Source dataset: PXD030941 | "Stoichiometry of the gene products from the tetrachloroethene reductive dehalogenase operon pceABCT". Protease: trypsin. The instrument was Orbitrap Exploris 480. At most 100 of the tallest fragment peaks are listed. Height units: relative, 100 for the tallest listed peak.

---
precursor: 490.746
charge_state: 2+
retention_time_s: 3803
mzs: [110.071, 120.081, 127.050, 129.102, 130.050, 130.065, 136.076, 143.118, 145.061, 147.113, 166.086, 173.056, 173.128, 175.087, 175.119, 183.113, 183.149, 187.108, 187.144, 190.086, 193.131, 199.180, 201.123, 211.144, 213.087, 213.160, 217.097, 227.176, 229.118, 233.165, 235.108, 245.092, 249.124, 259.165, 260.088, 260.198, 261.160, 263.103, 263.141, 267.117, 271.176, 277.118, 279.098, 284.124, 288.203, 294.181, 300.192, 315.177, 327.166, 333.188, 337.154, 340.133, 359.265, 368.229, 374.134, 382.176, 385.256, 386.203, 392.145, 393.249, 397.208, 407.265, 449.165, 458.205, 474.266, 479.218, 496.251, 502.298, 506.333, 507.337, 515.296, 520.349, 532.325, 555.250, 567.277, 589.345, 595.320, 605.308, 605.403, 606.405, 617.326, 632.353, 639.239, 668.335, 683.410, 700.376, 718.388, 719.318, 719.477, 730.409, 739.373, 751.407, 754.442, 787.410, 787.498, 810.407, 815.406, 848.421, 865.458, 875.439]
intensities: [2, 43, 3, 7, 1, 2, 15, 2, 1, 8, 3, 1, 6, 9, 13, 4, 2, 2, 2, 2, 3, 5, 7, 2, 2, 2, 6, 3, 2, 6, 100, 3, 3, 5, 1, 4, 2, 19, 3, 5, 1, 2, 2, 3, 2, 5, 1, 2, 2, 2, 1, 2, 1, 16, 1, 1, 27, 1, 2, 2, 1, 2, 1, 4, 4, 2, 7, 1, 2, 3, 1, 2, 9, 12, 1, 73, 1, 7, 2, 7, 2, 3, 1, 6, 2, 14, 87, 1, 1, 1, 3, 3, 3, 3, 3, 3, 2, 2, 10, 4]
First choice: DFEGFPLR
Posterior probability: 99%
Mods: none
Chemical formula: C46H65N11O13
Matched intensity: 63%
Backbone bonds with an ion: 7 of 7
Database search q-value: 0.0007
Assigned peaks:
a2	235.108
y6	718.388
y5	589.345
imm. F	120.081
y3	385.256
b2	263.103
y3-NH3	368.229
y6-H2O	700.376
y1	175.119
y7	865.458
y4	532.325
b2-H2O	245.092
internal FE-CO	249.124
b3	392.145
y2	288.203
internal PL	211.144
internal PL-CO	183.149
internal FE	277.118
b4	449.165
y2-NH3	271.176
y4-NH3	515.296
b3-H2O	374.134